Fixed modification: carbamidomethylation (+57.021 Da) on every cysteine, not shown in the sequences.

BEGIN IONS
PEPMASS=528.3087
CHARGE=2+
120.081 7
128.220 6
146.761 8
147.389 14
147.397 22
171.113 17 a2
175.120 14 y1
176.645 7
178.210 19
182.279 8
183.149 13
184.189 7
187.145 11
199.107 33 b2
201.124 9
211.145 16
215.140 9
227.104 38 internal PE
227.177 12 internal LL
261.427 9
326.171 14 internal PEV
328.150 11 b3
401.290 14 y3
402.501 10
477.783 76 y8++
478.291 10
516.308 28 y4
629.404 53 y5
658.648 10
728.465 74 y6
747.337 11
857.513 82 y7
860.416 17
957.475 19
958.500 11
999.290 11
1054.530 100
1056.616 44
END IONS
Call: TPEVIDLLR (99%)
Mods: none; Chemical formula: C47H82N12O15; Monoisotopic mass: 1054.6023 Da; Precursor error: +0.6 ppm; Bond coverage: 7 of 8; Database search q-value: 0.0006; Precursor neutral mass: 1054.603 Da

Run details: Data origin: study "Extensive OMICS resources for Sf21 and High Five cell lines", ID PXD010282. Organisms in this study: Spodoptera frugiperda and Trichoplusia ni. Recorded for this sample: strain: High Five; material: cells; extract: tryptic peptides, high pH reversed-phase prefractionated; method: MaxQuant Andromeda peak list, HCD FTMS. Protease: trypsin. Processing: isotope clusters collapsed and converted to charge 1; other peaks left as measured.